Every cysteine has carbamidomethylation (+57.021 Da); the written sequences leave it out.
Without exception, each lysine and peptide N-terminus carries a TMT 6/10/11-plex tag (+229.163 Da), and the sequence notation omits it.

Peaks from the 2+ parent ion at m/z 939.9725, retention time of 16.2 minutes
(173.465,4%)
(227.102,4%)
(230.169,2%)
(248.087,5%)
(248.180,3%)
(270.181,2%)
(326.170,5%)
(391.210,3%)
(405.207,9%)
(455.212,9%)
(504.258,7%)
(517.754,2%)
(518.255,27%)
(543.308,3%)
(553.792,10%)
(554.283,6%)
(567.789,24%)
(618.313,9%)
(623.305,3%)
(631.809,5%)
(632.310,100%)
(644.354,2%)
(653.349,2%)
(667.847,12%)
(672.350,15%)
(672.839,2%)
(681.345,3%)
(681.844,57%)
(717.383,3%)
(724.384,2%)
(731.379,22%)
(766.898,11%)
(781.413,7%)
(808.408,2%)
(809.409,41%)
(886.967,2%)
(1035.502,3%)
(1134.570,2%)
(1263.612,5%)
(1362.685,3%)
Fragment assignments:
y2: 248.087
b3: 543.308
b4: 672.350
b5: 809.409
b7: 1035.502
b7^2: 518.255
b8: 1134.570
b8^2: 567.789
b9: 1263.612
b9^2: 632.310
b10: 1362.685
b10^2: 681.844
b11^2: 731.379
b12^2: 766.898
b9-18^2: 623.305
b10-18^2: 672.839
a4: 644.354
a5: 781.413
internal-PE: 227.102
internal-VVA: 270.181
internal-PEV: 326.170
internal-PEVE: 455.212
internal-PEVEV: 554.283
internal-PEVEVV: 653.349
tag ion: 230.169
Best match: NAQEHPEVEVVAVND, probability 99%
Theoretical neutral mass: 1877.9322 Da
Matched intensity: 83%
Bond coverage: 10 of 14
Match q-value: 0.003
Species: Chaetomium thermophilum
Specificity: one end was not made by the enzyme

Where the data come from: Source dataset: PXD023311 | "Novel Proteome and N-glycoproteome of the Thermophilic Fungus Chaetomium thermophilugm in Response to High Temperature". This sample is of Thermochaetoides thermophila origin. Digestion: trypsin. The peptide ions were fragmented by HCD; the mass spectrometer was Q Exactive Plus.